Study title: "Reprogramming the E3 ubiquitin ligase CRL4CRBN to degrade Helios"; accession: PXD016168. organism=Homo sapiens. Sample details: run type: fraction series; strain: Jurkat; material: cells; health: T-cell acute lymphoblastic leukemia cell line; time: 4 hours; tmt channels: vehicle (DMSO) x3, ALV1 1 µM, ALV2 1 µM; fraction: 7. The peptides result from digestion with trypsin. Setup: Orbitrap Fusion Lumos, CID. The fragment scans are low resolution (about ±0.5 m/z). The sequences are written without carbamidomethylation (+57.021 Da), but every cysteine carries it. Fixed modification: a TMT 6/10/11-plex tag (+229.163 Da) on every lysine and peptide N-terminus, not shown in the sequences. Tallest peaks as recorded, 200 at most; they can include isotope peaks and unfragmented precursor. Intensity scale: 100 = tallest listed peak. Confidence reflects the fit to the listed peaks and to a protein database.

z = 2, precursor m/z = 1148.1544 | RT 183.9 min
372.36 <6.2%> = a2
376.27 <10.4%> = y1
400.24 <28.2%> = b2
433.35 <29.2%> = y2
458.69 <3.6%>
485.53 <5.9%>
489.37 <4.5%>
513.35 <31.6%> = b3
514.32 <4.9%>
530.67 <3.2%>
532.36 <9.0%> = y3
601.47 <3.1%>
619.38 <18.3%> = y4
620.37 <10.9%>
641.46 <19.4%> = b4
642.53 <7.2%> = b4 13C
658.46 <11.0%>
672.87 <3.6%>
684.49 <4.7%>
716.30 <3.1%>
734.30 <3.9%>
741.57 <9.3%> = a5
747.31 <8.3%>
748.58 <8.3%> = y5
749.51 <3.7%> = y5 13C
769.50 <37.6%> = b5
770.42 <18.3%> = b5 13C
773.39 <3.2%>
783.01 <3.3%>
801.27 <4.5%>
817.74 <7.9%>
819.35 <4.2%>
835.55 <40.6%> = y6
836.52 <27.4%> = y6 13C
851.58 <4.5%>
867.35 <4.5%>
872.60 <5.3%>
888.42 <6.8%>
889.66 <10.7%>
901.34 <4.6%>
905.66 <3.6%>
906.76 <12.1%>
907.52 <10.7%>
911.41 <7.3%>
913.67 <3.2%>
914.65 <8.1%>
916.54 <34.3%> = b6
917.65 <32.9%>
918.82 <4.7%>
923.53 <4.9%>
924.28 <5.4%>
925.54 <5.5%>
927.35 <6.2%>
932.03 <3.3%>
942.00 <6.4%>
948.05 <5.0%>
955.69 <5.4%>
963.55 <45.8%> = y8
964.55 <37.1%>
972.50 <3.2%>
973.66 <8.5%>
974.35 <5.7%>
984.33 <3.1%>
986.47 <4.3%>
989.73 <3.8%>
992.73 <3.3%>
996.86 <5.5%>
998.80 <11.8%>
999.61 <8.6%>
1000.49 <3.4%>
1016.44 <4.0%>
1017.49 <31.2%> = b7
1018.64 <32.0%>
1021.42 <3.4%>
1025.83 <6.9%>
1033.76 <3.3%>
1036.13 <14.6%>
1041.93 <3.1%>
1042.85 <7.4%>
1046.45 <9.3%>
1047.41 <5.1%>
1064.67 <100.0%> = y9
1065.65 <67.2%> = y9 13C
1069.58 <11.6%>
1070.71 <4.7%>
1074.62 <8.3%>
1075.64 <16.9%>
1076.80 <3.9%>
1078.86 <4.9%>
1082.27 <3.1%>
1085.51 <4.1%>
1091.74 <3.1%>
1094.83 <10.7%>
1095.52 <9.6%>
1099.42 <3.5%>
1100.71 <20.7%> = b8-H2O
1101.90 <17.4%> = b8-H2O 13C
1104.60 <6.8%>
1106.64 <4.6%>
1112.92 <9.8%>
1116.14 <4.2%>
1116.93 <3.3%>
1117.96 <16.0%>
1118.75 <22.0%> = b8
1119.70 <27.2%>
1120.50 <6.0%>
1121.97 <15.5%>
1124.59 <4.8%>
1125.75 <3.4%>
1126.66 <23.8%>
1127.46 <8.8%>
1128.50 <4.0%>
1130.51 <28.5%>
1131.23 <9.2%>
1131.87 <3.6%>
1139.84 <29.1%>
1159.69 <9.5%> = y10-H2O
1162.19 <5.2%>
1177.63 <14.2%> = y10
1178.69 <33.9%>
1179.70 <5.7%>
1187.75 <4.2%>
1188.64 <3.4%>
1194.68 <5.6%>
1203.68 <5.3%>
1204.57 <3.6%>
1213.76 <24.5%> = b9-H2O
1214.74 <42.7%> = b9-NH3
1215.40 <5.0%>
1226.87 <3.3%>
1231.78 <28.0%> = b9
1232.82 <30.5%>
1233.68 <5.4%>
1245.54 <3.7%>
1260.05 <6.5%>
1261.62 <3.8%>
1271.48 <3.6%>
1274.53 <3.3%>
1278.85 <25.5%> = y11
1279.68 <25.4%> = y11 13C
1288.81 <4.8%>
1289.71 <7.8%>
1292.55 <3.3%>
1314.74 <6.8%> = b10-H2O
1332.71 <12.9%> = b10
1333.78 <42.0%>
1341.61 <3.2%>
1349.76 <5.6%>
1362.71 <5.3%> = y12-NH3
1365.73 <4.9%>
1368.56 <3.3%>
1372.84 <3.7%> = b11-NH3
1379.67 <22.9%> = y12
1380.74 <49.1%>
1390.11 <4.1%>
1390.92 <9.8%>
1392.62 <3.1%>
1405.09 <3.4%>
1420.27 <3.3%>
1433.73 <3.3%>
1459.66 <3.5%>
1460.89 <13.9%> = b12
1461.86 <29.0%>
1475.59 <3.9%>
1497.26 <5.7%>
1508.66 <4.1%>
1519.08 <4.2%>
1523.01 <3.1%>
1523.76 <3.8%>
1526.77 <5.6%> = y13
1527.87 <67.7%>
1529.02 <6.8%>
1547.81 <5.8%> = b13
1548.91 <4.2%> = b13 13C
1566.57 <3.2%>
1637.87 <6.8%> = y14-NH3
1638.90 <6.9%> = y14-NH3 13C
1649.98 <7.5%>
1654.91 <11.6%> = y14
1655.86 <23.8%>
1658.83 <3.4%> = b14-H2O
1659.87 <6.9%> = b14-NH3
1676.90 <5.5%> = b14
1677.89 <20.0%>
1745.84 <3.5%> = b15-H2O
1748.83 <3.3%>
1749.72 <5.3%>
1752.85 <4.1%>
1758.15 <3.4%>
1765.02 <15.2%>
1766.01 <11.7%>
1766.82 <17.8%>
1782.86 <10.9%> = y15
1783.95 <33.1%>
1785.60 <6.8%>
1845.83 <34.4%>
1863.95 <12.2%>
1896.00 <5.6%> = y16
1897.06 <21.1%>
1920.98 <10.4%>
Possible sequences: {"GLIQQFTTITGASESVGK": "99%"}
Modifications: only the fixed ones; Molecular formula: C96[13C]8H173N23[15N]2O32; Precursor mass error: +2.4 ppm; Backbone bonds with an ion: 15 of 17; Protein match: UBX domain-containing protein 7 (UBXN7, O94888); Location: 15-32; Taxon: Homo sapiens